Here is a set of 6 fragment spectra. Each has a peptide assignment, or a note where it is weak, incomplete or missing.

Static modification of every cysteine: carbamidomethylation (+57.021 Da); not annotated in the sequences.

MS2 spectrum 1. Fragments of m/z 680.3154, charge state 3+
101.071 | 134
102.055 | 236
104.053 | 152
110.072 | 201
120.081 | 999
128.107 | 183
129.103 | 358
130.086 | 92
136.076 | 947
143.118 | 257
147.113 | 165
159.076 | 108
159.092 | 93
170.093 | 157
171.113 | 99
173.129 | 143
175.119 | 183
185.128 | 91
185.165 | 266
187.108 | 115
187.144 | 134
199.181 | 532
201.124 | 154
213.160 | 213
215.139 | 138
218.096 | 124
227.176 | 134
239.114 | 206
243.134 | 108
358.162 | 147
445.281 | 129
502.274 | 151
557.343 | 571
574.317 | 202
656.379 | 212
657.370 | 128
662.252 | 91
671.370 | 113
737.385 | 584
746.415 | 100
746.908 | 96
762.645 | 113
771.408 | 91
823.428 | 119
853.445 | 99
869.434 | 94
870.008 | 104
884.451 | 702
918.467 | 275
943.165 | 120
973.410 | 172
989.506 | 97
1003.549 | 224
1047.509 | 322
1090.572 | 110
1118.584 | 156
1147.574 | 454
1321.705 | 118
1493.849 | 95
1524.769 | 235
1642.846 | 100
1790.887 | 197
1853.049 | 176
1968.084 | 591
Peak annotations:
ion	m/z
imm. Q	101.071
imm. E	102.055
imm. F	120.081
y1-H2O	129.103
y1-NH3	130.086
imm. Y	136.076
y1	147.113
b2	159.076
EEV internal	358.162
y4	445.281
y5	574.317
b7	662.252
y6	737.385
y7	884.451
b10-H2O	973.410
y8	1047.509
Ranking:
1. TGSSAEEVETYFYEGLQK via the M+1 peak | 90%
Formula: C90H132N20O34

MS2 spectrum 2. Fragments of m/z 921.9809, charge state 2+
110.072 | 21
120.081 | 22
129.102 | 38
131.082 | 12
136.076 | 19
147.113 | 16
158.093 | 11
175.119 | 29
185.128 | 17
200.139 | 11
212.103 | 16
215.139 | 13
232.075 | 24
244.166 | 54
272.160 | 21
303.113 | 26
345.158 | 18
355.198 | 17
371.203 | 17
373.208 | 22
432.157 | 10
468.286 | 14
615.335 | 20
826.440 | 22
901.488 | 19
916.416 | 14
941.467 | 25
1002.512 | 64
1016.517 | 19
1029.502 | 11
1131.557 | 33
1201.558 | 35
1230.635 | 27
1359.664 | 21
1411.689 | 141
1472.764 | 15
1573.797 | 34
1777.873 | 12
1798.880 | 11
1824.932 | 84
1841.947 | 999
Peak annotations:
ion	m/z
imm. H	110.072
imm. F	120.081
y1-NH3	158.093
y1	175.119
b3	371.203
b7	826.440
y7	901.488
b8	941.467
y8	1016.517
prec	1841.947
Ranking:
1. RVDVLQDDLHTFVER via the M+1 peak | 85%
2. other | 15%
Formula: C80H128N24O26

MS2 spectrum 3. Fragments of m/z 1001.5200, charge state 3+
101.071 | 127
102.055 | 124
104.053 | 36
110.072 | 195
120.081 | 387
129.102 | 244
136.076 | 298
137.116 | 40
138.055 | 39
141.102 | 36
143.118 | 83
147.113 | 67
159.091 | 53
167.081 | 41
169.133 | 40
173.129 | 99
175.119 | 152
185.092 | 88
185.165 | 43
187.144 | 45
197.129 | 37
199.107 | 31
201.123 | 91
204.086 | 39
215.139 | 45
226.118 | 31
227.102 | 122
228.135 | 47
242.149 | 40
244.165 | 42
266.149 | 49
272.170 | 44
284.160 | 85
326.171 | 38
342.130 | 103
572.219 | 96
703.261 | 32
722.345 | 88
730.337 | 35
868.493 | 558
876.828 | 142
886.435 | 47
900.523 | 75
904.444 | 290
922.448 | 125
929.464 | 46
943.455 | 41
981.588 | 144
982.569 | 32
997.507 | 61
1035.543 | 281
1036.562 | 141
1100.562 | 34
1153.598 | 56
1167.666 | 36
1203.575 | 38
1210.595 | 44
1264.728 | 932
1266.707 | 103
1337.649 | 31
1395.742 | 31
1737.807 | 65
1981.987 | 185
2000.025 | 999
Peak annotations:
ion	m/z
a1	102.055
imm. M	104.053
imm. H	110.072
y1	175.119
PSV-H2O internal	266.149
y2	272.170
PSV internal	284.160
PED internal	342.130
PEDTE internal	572.219
PEDTEM internal	703.261
b6	722.345
y8	868.493
b8-H2O	904.444
b8	922.448
y9	981.588
b9	1035.543
y11	1167.666
y12	1264.728
y13	1395.742
b15	1737.807
Ranking:
1. ENHVELSLLPEDTEMPSVLPESLGLPR via the M+1 peak | 90%
Formula: C131H213N33O45S

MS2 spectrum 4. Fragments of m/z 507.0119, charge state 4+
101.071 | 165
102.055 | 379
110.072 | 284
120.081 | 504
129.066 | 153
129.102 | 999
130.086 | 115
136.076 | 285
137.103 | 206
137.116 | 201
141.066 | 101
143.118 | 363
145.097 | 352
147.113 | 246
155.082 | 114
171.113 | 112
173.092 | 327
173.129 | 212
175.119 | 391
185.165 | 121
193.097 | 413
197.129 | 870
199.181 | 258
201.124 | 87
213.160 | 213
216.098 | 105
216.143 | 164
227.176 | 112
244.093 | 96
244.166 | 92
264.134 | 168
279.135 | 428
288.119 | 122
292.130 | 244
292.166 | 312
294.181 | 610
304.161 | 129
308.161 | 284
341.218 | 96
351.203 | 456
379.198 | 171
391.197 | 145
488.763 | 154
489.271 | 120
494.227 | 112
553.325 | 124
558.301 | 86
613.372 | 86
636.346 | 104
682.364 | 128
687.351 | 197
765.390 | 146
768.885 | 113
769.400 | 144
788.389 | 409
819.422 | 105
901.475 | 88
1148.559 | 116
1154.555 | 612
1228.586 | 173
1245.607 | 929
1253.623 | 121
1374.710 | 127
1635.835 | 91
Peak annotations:
ion	m/z
imm. E	102.055
imm. H	110.072
y1	175.119
y2	304.161
b5-H2O	553.325
y13-H2O^2	768.885
y9	1154.555
y10	1253.623
Ranking:
1. KPLMTAEVPERTHTEER via the M+1 peak | 75%
2. other | 25%

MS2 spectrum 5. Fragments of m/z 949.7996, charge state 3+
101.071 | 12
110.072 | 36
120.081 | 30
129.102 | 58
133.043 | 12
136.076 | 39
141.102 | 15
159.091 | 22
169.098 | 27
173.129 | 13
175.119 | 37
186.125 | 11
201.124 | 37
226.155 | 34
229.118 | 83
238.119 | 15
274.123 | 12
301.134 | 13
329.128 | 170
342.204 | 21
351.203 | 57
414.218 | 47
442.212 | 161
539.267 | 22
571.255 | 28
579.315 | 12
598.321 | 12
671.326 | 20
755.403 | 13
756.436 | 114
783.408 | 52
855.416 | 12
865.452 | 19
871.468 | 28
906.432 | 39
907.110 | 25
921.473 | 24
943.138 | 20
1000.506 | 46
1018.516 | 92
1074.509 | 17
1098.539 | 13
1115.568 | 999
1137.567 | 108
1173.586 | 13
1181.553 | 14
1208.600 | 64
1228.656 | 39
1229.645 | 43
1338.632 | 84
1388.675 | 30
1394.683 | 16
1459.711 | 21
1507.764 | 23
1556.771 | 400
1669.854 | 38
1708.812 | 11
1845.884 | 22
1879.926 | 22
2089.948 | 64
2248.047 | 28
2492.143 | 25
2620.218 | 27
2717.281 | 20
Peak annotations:
ion	m/z
imm. H	110.072
imm. Y	136.076
imm. W	159.091
y1	175.119
b2	226.155
b5	598.321
y7	756.436
y8	871.468
y23^3	906.432
prec-H2O^3	943.138
y9	1000.506
y10	1137.567
y11	1208.600
b11	1338.632
y12	1394.683
y13	1507.764
b14	1708.812
b15	1845.884
b17	2089.948
y19	2248.047
y21	2492.143
y22	2620.218
y23	2717.281
Ranking:
1. KPKEDTPTYYDLWAHEDPNSILGR via the M+2 peak | 99%
Formula: C128H189N33O41

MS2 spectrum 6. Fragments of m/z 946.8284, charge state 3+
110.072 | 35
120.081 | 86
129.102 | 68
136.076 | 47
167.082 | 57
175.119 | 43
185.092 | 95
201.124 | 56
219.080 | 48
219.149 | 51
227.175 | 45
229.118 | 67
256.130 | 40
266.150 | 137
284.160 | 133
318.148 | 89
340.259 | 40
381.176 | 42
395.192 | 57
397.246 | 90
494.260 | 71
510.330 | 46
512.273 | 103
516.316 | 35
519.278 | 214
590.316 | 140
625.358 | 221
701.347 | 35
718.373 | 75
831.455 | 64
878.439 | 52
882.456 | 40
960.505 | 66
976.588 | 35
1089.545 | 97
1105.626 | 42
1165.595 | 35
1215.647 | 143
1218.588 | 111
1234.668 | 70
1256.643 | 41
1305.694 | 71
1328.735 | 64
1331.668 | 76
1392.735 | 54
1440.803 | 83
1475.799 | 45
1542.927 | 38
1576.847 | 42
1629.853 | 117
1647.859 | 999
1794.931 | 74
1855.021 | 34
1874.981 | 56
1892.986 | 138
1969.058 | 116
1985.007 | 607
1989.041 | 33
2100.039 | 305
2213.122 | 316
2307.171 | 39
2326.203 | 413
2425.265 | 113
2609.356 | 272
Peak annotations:
ion	m/z
y1-H2O	129.102
PS-H2O internal	167.082
PS internal	185.092
a2	201.124
LL internal	227.175
b2	229.118
PSV-H2O internal	266.150
PSV internal	284.160
b4-H2O	395.192
PSVL internal	397.246
b5-H2O	494.260
PSVLL internal	510.330
b5	512.273
y5	519.278
y6	590.316
b6	625.358
y7-NH3	701.347
y7	718.373
y8	831.455
y9	960.505
y10	1089.545
y11	1218.588
y23^2	1256.643
y12	1331.668
y18	1985.007
y19	2100.039
y20	2213.122
y21	2326.203
y22	2425.265
y24	2609.356
Ranking:
1. IDPSVLLDPADEKLLEEEIQAPTSSK via the M+1 peak | 99%
Formula: C124H205N29O46

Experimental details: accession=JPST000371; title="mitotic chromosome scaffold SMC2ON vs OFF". Origin (species): Gallus gallus. The study compares the protein composition of mitotic chromosome scaffolds from chicken cells with the condensin subunit SMC2 switched on or off. It uses SILAC labelling so that both conditions are mixed and quantified within the same runs. Protein digestion was performed with trypsin. The peptides were measured on LTQ Orbitrap Velos.